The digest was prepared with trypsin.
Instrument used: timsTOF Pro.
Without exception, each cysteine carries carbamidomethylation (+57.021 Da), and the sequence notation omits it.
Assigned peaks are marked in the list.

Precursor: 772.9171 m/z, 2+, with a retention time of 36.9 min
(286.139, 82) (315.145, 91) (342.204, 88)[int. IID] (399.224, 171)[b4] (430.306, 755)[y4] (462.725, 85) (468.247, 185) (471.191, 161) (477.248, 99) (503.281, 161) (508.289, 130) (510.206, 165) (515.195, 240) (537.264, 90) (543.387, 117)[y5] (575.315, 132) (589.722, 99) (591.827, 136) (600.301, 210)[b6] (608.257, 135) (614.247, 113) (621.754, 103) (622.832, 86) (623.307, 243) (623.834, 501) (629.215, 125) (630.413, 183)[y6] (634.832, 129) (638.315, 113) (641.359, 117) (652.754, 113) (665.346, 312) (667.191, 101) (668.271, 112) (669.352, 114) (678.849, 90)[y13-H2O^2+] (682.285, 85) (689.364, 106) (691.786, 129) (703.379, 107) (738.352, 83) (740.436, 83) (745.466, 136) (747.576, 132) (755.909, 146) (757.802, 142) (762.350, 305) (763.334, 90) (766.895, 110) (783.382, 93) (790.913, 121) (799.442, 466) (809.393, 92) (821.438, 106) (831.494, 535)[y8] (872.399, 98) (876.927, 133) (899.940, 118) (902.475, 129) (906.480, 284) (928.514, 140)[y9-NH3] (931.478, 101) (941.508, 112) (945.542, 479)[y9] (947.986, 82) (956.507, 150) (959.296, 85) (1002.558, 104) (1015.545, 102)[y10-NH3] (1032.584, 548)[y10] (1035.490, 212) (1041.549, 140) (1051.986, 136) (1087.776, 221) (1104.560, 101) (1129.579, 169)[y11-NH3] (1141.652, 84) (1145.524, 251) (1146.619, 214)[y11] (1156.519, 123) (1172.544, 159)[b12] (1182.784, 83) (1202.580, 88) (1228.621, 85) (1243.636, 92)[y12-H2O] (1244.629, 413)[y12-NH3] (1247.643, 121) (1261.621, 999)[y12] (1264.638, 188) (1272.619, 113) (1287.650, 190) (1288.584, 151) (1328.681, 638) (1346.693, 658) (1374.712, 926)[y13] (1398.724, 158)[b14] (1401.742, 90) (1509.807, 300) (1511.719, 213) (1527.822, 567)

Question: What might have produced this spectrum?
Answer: GIIDNSNSNSIGLIK (99%)

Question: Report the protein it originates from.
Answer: Uncharacterized protein (Fjoh_3694, A5FDL3), residues 103 to 117.